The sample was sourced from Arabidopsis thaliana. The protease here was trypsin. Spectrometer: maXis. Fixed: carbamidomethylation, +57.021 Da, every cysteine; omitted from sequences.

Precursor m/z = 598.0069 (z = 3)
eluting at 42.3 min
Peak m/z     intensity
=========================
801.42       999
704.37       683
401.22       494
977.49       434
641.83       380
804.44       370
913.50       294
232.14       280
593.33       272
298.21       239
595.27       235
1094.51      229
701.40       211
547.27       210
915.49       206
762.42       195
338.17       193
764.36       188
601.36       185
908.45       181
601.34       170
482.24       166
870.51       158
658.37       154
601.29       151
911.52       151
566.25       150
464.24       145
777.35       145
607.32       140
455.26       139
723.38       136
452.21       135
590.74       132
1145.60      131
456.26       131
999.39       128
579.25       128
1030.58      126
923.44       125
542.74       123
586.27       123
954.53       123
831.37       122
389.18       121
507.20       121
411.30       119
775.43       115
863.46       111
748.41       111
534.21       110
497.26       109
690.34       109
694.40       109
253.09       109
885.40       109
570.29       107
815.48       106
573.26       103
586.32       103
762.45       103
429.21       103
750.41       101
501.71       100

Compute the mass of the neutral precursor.
Neutral mass: 1790.999 Da; formula: (m/z − 1.00728) × 3.

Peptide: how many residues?
The peptide has 16 residues.

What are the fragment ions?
[(232.14, "y2"), (298.21, "b3"), (401.22, "y7(2+)"), (411.30, "b4"), (455.26, "int(PPFL)"), (456.26, "y8-18(2+)"), (482.24, "int(HDTK)"), (607.32, "y5"), (641.83, "y11(2+)"), (658.37, "b12-17(2+)"), (704.37, "y6"), (762.45, "b7"), (801.42, "y7"), (804.44, "y14(2+)"), (911.52, "y8-18"), (1030.58, "y9"), (1145.60, "y10")]

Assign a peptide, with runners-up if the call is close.
AILLVHDTKPPFLDGR (99%)

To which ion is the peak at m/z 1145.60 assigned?
The peak at m/z 1145.60 is the ion y10, which here means the last 10 residues (DTKPPFLDGR), charge 1+.

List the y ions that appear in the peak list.
y2, y5, y6, y7, y9, y10, y11 and y14.